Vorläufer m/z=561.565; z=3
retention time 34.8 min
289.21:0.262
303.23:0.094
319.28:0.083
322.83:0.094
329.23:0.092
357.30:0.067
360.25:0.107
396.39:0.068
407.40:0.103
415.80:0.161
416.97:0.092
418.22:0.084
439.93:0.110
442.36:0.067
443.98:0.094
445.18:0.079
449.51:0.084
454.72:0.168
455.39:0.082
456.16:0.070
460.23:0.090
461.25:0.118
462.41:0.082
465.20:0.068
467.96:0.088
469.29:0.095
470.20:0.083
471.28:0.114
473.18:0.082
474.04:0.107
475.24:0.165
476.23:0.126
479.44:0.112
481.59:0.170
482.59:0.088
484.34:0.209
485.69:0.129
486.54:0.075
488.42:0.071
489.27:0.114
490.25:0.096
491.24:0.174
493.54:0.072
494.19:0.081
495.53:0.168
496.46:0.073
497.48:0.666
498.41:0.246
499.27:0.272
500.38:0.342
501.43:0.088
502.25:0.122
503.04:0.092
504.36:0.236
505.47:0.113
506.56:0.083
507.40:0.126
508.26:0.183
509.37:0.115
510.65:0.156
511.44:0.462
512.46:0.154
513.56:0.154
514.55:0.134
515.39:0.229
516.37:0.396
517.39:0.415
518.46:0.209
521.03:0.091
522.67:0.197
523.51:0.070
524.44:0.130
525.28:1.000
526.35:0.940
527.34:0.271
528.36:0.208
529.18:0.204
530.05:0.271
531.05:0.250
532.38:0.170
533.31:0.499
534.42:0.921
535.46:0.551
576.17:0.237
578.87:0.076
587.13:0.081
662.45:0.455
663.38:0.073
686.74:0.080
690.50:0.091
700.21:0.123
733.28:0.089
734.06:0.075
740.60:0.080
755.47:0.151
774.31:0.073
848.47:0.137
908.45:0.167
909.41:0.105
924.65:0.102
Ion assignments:
| m/z | ion |
|---|---|
| 303.23 | y2 +QR |
| 418.22 | y3 +D |
| 533.31 | y4 +D |
| 662.45 | y5 +E |
| 587.13 | y9^2 |
| 700.21 | y11^2 +PE |
| 908.45 | b7 |
| 511.44 | b4 or b8^2 |
| 663.38 | y5 M+1 |
| 909.41 | b7 M+1 |
Putative peptide: FHPEPY(ph)GLEDDQR - very strong, 98%
Molecular formula: C71H100N19O27P; Calculated monoisotopic mass: 1681.6774 Da; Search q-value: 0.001; Protein's organism: Homo sapiens; Order not shown by the fragments: F1-H2, P3-E4, P5-G7, Q12-R13

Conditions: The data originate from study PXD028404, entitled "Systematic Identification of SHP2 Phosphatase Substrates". The sample under study is from Homo sapiens. The study identifies direct substrates of the tyrosine phosphatase SHP2 (PTPN11) by combining three phosphoproteomic experiments in SHP2-knockout HEK293 cells re-expressing wild-type or substrate-trapping (C459S/D425A) SHP2 after EGF stimulation. The experiments are pull-down of the trapping mutant complex, global phosphotyrosine profiling, and an in vitro dephosphorylation assay of vanadate-released trapped substrates. DOK1 pull-downs were used for validation. Experimental condition: strain: HEK293 SHP2 knockout; material: cells; genotype: SHP2 C459S/D425A substrate-trapping mutant; treatment: EGF; extract: global, PT66 phosphotyrosine antibody and PolyMAC enrichment. Digestion protease: trypsin. Data were collected with CID fragmentation on LTQ Orbitrap Velos. Fragments were measured at unit resolution, so match them within 0.5 m/z.